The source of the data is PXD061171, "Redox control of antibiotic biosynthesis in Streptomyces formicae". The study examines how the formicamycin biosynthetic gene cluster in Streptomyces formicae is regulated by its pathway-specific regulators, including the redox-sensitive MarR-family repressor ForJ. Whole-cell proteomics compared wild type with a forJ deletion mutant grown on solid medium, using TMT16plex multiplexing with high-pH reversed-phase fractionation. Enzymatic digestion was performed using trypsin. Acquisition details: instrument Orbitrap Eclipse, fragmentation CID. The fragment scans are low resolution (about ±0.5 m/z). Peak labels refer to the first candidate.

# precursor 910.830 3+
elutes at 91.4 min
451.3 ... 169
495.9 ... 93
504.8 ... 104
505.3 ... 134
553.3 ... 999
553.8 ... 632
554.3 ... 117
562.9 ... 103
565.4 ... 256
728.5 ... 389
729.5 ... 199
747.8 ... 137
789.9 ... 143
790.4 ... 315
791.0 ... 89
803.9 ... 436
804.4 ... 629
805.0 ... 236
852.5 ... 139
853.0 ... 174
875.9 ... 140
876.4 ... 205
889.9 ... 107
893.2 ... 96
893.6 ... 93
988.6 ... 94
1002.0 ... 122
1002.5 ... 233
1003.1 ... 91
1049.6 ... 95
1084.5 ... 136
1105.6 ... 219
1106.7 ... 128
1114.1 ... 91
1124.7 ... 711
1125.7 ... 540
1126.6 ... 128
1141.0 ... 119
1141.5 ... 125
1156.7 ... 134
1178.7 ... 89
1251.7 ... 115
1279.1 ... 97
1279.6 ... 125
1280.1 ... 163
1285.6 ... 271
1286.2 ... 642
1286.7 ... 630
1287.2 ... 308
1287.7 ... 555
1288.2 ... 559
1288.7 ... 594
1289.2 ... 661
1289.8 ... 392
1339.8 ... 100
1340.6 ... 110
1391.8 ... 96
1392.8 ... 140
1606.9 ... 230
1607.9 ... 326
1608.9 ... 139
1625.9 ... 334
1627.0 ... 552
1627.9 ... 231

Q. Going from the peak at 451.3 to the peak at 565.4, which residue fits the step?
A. Here the gap is 114.1, a match for asparagine (N) with its residue mass of 114.0.

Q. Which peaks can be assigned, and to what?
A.
- 451.3: y1 +K[TMTpro]
- 565.4: y2 +N
- 728.5: y3 +Y
- 1124.7: y6 +PLW
- 562.9: y6^2
- 1391.8: y9 +PGI
- 1625.9: y11 +SF
- 505.3: b2 +[TMTpro]-AE
- 495.9: b6^2
- 1105.6: b7 +D
- 553.3: b7^2
- 1339.8: b9 +SF
- 747.8: b11^2 +PG
- 1606.9: b12 +I
- 803.9: b12^2
- 852.5: b13^2 +P
- 1002.5: b15^2 +LW
- 1141.0: b17^2 +YN
- 729.5: y3 13C
- 1125.7: y6 13C

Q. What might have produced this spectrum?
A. [TMTpro]-AEESLRDSFPGIPLWYNK[TMTpro] [firm, 99%]

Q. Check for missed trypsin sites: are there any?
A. 1, on the C-terminal side of R6.

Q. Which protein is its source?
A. Dipeptide-binding ABC transporter, periplasmic substrate-binding component (KY5_5211, A0A291QEU3), residues 494 to 511.

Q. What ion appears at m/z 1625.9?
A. The ion y11 gives the peak at m/z 1625.9; it corresponds to the last 11 residues (SFPGIPLWYNK), charge 1+.